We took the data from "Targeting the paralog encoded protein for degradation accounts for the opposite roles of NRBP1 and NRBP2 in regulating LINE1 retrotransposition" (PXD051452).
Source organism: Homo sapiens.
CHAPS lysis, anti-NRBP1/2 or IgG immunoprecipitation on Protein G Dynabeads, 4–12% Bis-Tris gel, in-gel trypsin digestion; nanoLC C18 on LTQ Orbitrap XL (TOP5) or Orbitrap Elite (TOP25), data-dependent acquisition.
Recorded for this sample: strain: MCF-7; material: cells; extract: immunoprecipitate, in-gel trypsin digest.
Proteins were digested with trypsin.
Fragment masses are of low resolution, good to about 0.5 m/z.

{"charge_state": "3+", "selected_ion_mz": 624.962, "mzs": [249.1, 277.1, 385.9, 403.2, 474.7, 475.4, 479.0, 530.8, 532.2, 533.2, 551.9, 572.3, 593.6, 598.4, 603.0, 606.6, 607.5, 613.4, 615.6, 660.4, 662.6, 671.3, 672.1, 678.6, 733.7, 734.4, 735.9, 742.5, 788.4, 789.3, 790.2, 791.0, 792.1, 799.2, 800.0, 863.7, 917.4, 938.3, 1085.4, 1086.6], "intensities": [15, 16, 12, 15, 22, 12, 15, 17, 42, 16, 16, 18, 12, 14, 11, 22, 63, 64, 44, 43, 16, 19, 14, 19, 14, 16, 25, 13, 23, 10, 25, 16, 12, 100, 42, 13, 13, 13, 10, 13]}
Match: FELQHGTE(me)EQQEEVR (85%)
Modified residues: methylation on E8 | Monoisotopic mass: 1871.8650 Da | Intensity explained: 57% | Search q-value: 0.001 | Protein's organism: Homo sapiens | Measured neutral mass: 1871.864 Da | Order not fixed by the main ion series: H5-T7, E13-R15
Peaks accounted for:
249.1	a2
277.1	b2
403.2	y3
479.0	b8^2
530.8	y8^2
532.2	y4
533.2	y4+i
572.3	y9-H2O^2
598.4	b10-H2O^2
607.5	b10^2
660.4	y5
671.3	b11^2
678.6	y11^2
735.9	b12^2
742.5	y12^2
788.4	y6
789.3	y6+i
799.2	y13^2
863.7	y14^2
917.4	y7
1085.4	b9